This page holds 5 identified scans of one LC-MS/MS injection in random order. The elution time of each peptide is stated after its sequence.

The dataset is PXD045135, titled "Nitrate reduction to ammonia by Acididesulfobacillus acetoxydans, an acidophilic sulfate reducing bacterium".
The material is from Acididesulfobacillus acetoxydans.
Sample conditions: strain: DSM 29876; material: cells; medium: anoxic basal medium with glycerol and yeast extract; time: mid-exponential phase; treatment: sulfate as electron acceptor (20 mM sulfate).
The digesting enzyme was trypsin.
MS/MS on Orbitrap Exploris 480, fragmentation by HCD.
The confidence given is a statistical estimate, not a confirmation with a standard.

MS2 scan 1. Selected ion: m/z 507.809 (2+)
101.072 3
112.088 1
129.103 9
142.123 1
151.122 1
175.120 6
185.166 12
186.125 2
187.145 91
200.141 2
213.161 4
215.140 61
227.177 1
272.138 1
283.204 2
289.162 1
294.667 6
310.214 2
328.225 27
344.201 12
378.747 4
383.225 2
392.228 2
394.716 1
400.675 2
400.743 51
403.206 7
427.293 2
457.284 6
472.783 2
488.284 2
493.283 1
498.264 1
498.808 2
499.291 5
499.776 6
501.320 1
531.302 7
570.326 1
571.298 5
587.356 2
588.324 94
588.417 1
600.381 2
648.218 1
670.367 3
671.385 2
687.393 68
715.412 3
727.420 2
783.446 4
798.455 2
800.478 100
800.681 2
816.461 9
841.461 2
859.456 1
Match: TILVGKNNR [99%]
Fragment annotation: imm(R-NH3) (112.09), y1 (175.12), internal-LV-CO (185.17), internal-GK (186.13), a2 (187.15), internal-LV (213.16), b2 (215.14), internal-IL (227.18), y2-NH3 (272.14), y2 (289.16), y5 2+ (294.67), b3-H2O (310.21), b3 (328.23), y6 2+ (344.20), y7-NH3 2+ (392.23), y7 2+ (400.74), y3 (403.21), b4 (427.29), y8 2+ (457.28), parent-H2O 2+ (498.81), parent-NH3 2+ (499.29), y4 (531.30), y5-NH3 (571.30), y5 (588.32), y6-NH3 (670.37), y6 (687.39), y7-NH3 (783.45), y7 (800.48)
Retention time: 7.4 min

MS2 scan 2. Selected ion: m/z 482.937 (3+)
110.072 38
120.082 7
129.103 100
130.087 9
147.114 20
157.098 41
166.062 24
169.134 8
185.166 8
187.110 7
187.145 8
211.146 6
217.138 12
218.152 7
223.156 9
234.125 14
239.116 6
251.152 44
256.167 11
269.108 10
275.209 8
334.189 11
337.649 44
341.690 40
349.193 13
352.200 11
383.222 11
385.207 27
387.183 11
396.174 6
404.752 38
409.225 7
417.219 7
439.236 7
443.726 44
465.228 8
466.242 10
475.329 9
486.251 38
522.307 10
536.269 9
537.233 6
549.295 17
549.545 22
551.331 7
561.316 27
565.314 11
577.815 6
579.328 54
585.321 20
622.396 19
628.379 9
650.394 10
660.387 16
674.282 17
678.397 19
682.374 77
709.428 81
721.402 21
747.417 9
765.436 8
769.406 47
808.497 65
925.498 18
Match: IHTGIGVSPVHMAK [99%]
Fragment annotation: imm(H) (110.07), y1-H2O (129.10), y1-NH3 (130.09), y1 (147.11), internal-VS (187.11), y2 (218.15), a2 (223.16), internal-HT (239.12), b2 (251.15), internal-HM (269.11), b3-H2O (334.19), y6 2+ (341.69), y3 (349.19), b3 (352.20), b8 2+ (383.22), y7 2+ (385.21), b4 (409.23), internal-PVHM (465.23), y4 (486.25), b5 (522.31), internal-PVHMA (536.27), a6 (551.33), b6-H2O (561.32), b6 (579.33), y5 (585.32), b7-H2O (660.39), b7 (678.40), y6 (682.37), b8-H2O (747.42), b8 (765.44), y7 (769.41), y9 (925.50)
Another precursor seems to contribute: GVVSFTVKK/2 at m/z 482.80, with b2 (157.10), b3 (256.17), y2 (275.21), y4 (475.33), y5 (622.40), y6 (709.43), y7 (808.50)
Retention time: 13.4 min

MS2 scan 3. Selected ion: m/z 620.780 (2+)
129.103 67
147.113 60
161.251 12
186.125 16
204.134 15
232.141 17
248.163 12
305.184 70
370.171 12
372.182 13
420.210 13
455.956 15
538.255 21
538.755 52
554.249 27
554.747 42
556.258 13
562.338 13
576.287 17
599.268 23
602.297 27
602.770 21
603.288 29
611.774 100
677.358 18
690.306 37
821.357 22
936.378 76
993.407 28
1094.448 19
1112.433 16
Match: TRESSEMDGTK [99%]
Fragment annotation: y1-H2O (129.10), y1 (147.11), y2 (248.16), y3 (305.18), b3-NH3 (370.17), y4 (420.21), parent-H2O 2+ (611.77), b6 (690.31), b7 (821.36), b8 (936.38), b9 (993.41), b10 (1094.45)
Retention time: 5.3 min

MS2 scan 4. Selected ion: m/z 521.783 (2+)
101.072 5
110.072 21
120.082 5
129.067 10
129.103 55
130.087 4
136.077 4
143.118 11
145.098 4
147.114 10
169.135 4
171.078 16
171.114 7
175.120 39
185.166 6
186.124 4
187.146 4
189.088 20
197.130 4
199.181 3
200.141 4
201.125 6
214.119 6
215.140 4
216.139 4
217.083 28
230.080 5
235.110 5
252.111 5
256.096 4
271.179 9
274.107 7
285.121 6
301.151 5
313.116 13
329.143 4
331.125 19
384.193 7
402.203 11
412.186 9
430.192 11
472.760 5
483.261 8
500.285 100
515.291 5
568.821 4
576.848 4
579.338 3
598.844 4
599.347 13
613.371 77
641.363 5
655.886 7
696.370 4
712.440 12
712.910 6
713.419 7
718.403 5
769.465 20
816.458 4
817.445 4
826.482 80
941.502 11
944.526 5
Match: TDGGVLPLDR [99%]
Fragment annotation: y1 (175.12), a2 (189.09), internal-GGV (214.12), b2 (217.08), internal-DGG (230.08), b3-H2O (256.10), b3 (274.11), b4-H2O (313.12), b4 (331.13), a5 (402.20), b5-H2O (412.19), b5 (430.19), y4-NH3 (483.26), y4 (500.29), y5 (613.37), y6 (712.44), y7 (769.47), y8 (826.48), y9 (941.50)
Retention time: 19.8 min

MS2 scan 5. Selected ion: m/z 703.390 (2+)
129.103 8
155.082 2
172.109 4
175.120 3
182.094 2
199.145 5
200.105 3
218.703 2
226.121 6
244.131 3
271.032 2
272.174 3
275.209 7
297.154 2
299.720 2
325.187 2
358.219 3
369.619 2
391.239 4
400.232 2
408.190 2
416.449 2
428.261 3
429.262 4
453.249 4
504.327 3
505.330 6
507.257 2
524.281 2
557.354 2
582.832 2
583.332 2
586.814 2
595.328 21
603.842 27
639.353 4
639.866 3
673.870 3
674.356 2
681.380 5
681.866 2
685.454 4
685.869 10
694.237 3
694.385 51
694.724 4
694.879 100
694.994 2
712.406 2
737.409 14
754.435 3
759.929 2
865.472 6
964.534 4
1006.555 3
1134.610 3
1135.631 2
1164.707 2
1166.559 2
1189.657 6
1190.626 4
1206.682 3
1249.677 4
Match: QAPQVQPTRQPR [99%]
Fragment annotation: a2 (172.11), y1 (175.12), b2-H2O (182.09), b2 (200.11), internal-PQ (226.12), y2 (272.17), b3 (297.15), internal-PQV (325.19), y3 (400.23), b4-NH3 (408.19), internal-PQVQ (453.25), b5-NH3 (507.26), b5 (524.28), y10-NH3 2+ (595.33), y10 2+ (603.84), y11 2+ (639.35), parent-H2O 2+ (694.39), parent-NH3 2+ (694.88), y6-NH3 (737.41), y6 (754.44), y7-NH3 (865.47), y8-NH3 (964.53), b9 (1006.56), b10 (1134.61), y10-NH3 (1189.66), y10 (1206.68)
Retention time: 6.3 min